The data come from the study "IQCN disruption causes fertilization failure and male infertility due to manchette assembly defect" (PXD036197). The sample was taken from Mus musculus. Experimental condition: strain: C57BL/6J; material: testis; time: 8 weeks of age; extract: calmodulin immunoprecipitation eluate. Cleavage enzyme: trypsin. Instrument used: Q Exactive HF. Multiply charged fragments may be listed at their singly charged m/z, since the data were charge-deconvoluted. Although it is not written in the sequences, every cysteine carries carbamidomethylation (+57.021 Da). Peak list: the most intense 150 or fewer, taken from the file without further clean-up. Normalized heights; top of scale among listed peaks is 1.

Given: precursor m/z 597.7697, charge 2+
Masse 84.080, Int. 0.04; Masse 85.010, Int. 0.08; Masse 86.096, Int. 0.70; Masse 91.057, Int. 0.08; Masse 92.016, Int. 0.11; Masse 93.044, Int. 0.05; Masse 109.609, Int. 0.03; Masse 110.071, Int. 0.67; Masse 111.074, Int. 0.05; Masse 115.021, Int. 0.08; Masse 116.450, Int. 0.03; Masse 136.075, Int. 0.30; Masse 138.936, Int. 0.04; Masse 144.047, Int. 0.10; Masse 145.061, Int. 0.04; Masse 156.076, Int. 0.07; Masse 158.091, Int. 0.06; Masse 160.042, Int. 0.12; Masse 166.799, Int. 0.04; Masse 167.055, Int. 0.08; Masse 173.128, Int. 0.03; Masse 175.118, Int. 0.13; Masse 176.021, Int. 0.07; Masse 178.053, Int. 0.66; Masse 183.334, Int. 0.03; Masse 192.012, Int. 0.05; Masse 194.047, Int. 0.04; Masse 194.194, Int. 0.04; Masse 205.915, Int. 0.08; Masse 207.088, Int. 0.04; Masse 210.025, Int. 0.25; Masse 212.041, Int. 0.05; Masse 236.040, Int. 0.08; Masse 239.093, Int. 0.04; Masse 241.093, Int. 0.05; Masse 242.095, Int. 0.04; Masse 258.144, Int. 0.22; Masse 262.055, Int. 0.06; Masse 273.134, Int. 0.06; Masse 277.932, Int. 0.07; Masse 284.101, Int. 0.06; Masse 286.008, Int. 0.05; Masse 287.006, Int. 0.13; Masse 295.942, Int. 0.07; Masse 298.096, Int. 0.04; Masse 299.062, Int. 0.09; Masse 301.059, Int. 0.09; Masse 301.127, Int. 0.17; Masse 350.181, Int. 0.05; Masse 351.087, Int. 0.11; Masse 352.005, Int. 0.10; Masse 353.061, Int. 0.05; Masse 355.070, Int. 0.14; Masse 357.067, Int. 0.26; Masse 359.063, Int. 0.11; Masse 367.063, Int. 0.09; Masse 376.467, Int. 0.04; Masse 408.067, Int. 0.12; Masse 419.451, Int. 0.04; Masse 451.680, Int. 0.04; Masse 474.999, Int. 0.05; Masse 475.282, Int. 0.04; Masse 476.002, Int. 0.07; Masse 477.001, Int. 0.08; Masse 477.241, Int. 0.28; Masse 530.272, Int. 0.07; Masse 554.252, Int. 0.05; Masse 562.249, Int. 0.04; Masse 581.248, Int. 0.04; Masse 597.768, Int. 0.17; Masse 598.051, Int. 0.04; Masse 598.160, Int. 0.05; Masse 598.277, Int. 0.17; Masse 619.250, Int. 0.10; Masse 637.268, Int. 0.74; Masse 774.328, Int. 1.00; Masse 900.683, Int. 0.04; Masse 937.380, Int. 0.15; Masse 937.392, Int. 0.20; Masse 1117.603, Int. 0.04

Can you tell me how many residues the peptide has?
Residue count: 11.

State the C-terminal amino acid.
Arginine (R)

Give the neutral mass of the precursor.
1193.525 Da, where the mass equals 2 times (m/z − 1.00728).

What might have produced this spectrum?
SGIYHCSGTGR
Match probability: 0.99
Other possibilities: none close

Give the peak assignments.
imm(L/I) = 86.096; imm(H) = 110.071; imm(H) M+1 = 111.074; imm(Y) = 136.075; b2 = 145.061; y1-NH3 = 158.091; y1 = 175.118; b3 = 258.144; internal-YH-CO = 273.134; internal-HC = 298.096; internal-YH = 301.127; y5 = 477.241; y10²⁺ = 554.252; precursor²⁺ = 597.768; y6 = 637.268; y7 = 774.328; y8 = 937.392

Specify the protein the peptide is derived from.
High affinity immunoglobulin gamma Fc receptor I (Fcgr1, P26151), residues 172 to 182.

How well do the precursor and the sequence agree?
Theoretical m/z = 597.7697, thus error = +0.1 ppm.

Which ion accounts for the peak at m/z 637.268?
The peak at m/z 637.268 comes from y6, that is, the last 6 residues (CSGTGR), charge 1+.